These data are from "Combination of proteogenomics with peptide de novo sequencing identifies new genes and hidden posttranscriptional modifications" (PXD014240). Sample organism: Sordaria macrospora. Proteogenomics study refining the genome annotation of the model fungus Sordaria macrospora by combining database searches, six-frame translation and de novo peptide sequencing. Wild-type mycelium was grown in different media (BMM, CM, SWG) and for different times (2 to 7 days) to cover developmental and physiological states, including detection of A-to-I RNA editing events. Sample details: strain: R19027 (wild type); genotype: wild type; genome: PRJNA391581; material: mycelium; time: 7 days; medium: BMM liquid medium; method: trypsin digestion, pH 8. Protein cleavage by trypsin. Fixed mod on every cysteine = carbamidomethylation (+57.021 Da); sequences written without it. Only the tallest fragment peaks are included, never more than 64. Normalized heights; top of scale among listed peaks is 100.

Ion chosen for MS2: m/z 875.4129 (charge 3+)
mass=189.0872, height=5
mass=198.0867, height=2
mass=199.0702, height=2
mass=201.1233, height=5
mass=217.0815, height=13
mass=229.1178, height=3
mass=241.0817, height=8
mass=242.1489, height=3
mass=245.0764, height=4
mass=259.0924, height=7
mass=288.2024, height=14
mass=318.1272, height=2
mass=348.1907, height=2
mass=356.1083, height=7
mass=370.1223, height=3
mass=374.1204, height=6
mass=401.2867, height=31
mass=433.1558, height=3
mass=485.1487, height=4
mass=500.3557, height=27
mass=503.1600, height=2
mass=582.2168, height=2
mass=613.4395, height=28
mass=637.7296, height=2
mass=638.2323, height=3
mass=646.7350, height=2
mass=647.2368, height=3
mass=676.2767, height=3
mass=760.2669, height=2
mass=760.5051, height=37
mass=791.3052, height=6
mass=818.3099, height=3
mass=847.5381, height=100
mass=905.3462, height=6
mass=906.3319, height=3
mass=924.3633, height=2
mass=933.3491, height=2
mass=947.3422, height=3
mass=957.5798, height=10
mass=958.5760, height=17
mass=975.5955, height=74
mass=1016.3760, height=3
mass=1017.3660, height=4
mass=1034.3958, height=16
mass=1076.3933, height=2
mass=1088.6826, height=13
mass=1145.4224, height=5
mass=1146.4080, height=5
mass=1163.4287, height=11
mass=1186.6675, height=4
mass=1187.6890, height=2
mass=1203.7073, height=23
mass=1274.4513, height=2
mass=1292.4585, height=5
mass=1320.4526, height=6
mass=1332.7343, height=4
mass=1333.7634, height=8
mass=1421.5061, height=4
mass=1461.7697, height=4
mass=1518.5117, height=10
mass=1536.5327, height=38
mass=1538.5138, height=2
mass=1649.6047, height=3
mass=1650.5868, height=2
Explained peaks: 288.2024 y2 | 401.2867 y3 | 500.3557 y4 | 613.4395 y5 | 760.5051 y6 | 847.5381 y7 | 975.5955 y8 | 1088.6826 y9 | 1203.7073 y10 | 1332.7343 y11 | 1461.7697 y12 | 217.0815 b2 | 318.1272 b3 | 433.1558 b4 | 676.2767 b6 | 791.3052 b7 | 905.3462 b8 | 1034.3958 b9 | 1163.4287 b10 | 582.2168 b10++ | 1292.4585 b11 | 646.7350 b11++ | 1421.5061 b12 | 1536.5327 b13 | 1649.6047 b14 | 957.5798 y8-H2O | 958.5760 y8-NH3 | 1186.6675 y10-NH3 | 199.0702 b2-H2O | 1016.3760 b9-H2O | 1017.3660 b9-NH3 | 1145.4224 b10-H2O | 1146.4080 b10-NH3 | 1274.4513 b11-H2O | 637.7296 b11-H2O++ | 638.2323 b11-NH3++ | 1518.5117 b13-H2O | 760.2669 b13-NH3++ | 189.0872 a2 | 201.1233 int. DL-CO | 229.1178 int. DL | 241.0817 int. EE-H2O | 242.1489 int. LQ | 245.0764 int. ED | 259.0924 int. EE | 348.1907 int. SFL | 356.1083 int. EED-H2O | 374.1204 int. EED | 503.1600 int. EEED
Match: TDTDKDDNEEEEDLQSFLVLLR
Assignment confidence: confident, 99%
Competing matches: none
PTMs: none
Formula: C110H174N28O46
Precursor mass error: +1.2 ppm
Backbone bonds with an ion: 18 of 21
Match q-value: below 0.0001
From protein: MYND-type domain-containing protein (SMACR_05877, A0A8S8ZI91)
Protein positions: 536-557
Species: Sordaria macrospora
Order not shown by the fragments: T1-D2, K5-D6, L21-R22